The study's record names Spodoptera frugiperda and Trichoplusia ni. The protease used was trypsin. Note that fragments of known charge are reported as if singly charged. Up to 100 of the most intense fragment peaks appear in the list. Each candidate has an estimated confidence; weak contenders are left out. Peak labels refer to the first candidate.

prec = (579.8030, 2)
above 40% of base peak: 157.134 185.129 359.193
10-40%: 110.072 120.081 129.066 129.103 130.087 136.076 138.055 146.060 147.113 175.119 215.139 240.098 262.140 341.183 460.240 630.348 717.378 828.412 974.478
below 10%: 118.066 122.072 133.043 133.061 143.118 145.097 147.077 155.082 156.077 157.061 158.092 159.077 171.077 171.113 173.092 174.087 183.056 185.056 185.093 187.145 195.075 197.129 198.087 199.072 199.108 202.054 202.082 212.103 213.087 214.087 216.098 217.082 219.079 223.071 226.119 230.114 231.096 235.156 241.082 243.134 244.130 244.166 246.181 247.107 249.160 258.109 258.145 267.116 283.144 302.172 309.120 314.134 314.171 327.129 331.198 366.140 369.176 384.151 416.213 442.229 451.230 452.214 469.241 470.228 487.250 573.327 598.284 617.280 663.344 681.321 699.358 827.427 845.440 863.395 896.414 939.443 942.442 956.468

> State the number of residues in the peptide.
11 residues in total.

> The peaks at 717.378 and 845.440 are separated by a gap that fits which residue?
The interval measures 128.062 and matches glutamine (Q), residue mass 128.059.

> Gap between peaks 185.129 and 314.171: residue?
The interval measures 129.042 and matches glutamate (E), residue mass 129.043.

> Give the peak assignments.
147.113,y1
262.140,y2
359.193,y3
460.240,y4
573.327,y5
630.348,y6
717.378,y7
845.440,y8
974.478,y9
185.129,b2
314.171,b3
442.229,b4
129.103,y1-H2O
130.087,y1-NH3
244.130,y2-H2O
341.183,y3-H2O
827.427,y8-H2O
828.412,y8-NH3
956.468,y9-H2O
157.134,a2
143.118,GI-CO internal
171.113,GI internal
185.093,PD-CO internal
187.145,IT-CO internal
197.129,IT-H2O internal
198.087,QS-H2O internal
199.108,TP internal
213.087,PD internal
215.139,IT internal
216.098,QS internal
230.114,EQ-CO internal
240.098,EQ-H2O internal
243.134,LE internal
258.109,EQ internal
258.145,SGI internal
314.134,TPD internal

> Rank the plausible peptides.
ALEQSGITPDK
How sure: secure

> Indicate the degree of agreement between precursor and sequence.
Using the theoretical m/z of 579.8037, one obtains an error of -1.2 ppm.

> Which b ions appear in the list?
b2, b3 and b4.

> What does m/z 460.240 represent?
Ion y4 is the peak at m/z 460.240: the last 4 residues (TPDK), charge 1+.